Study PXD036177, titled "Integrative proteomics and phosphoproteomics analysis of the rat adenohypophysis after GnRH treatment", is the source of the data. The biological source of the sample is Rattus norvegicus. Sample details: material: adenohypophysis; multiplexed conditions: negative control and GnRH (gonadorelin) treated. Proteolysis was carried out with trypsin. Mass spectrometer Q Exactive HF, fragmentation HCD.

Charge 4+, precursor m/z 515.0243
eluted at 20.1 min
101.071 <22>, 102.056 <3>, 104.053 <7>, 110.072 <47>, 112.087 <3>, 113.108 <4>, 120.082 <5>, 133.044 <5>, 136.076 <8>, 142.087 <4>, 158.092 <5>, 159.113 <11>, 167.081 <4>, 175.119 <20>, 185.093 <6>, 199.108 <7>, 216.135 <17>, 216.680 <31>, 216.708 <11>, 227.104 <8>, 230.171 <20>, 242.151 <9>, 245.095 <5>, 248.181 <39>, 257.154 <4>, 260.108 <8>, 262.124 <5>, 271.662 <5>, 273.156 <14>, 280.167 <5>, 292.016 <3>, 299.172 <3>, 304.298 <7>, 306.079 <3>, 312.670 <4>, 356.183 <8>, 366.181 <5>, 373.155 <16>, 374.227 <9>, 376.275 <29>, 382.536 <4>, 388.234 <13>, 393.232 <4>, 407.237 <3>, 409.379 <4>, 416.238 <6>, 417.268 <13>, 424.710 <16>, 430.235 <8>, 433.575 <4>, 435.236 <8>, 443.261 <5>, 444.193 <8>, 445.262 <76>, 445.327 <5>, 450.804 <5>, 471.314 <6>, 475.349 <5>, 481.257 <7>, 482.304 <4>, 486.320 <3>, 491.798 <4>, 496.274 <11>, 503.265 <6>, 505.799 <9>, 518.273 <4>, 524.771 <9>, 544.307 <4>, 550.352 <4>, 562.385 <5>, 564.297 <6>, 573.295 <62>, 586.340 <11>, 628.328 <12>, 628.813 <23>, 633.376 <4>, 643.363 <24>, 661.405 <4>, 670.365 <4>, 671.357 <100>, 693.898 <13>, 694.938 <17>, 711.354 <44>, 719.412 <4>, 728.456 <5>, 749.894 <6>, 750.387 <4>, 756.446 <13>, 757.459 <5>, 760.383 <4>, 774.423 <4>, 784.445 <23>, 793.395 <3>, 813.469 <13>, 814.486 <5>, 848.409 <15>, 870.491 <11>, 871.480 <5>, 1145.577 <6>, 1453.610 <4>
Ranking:
1) [+229.1629]-GSAPELQPSLHHADNVR - 99%
Elemental formula: C85[13C]4H142N27[15N]O28 | Backbone bonds with an ion: 12 of 16 | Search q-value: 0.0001 | Observed mass: 2056.068 Da | Stretches of unproven order: G1-S2, P4-E5, H12-A13, N15-V16
What each peak is: 101.07 -> imm(Q) | 102.06 -> imm(E) | 110.07 -> imm(H) | 112.09 -> imm(R-NH3) | 158.09 -> y1-NH3 | 167.08 -> PS-H2O internal | 175.12 -> y1 | 185.09 -> PS internal | 199.11 -> PE-CO internal | 227.10 -> PE internal | 230.17 -> cleaved tag | 242.15 -> LQ internal | 356.18 -> y6^2 | 374.23 -> b2 | 382.54 -> y10^3 | 388.23 -> y3 | 417.27 -> a3 | 424.71 -> y7^2 | 435.24 -> PSLH internal | 445.26 -> b3 | 481.26 -> y8^2 | 503.27 -> y4 | 524.77 -> y9^2 | 564.30 -> y10-H2O^2 | 573.30 -> y10^2 | 628.33 -> b16^3 | 628.81 -> y11-NH3^2 | 643.36 -> a5 | 671.36 -> b5 | 711.35 -> y6 | 756.45 -> a6 | 784.45 -> b6 | 848.41 -> y7 | 1145.58 -> y10